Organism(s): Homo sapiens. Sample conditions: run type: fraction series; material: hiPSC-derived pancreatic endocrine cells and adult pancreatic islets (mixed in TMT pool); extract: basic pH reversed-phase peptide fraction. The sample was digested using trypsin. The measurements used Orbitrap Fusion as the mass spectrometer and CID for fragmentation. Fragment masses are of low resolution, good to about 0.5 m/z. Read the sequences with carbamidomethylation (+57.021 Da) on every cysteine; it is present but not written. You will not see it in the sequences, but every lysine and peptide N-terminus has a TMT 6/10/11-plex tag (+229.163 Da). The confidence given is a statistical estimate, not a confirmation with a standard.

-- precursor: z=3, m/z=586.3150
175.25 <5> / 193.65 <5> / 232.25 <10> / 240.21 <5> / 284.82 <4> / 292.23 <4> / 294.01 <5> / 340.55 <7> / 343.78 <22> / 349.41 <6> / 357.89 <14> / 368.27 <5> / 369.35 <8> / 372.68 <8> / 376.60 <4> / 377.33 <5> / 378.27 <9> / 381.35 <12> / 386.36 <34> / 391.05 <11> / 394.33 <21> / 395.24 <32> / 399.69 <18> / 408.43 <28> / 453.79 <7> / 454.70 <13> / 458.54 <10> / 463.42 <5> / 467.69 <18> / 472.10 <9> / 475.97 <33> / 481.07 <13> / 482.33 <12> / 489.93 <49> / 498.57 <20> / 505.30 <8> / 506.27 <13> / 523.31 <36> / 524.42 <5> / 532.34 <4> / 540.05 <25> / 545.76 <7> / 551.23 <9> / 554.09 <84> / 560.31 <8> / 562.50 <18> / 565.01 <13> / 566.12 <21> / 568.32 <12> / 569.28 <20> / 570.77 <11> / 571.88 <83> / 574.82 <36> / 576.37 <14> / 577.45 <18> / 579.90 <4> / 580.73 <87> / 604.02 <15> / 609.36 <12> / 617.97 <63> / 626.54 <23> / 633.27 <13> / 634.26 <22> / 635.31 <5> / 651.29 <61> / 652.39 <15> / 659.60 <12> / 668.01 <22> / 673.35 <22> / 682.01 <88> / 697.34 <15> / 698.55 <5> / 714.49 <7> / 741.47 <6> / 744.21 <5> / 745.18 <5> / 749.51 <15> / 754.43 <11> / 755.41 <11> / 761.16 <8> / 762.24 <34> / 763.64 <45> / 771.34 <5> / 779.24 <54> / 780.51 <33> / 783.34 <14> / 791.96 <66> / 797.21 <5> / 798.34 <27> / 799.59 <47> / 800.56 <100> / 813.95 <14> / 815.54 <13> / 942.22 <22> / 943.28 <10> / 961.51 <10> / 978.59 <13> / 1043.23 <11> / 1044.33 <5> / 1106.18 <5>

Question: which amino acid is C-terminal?
Arginine, i.e. R.

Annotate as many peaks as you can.
y1: 175.25
y2: 232.25
y3: 395.24
y4: 523.31
y5: 651.29
y6: 779.24
y7++: 472.10
b1: 386.36
b1++: 193.65
b4: 714.49
b4++: 357.89
b5: 815.54
b5++: 408.43
b6: 978.59
b6++: 489.93
b7++: 554.09
b8++: 617.97
b9++: 682.01
b10++: 763.64
b11++: 791.96
y3-NH3: 378.27
y4-H2O: 505.30
y4-NH3: 506.27
y5-H2O: 633.27
b2-NH3: 482.33
b3-H2O: 568.32
b10-H2O++: 754.43
precursor-H2O+++: 580.73
y4 isotope: 524.42
y5 isotope: 652.39

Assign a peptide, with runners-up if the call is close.
RISQTYQQQYGR
Conf.: 99%

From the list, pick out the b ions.
b1, b4, b5, b6, b7, b8, b9, b10 and b11.

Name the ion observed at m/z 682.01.
The peak at m/z 682.01 belongs to b9++, i.e. the first 9 residues (RISQTYQQQ), charge 2+.

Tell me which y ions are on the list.
y1, y2, y3, y4, y5, y6 and y7.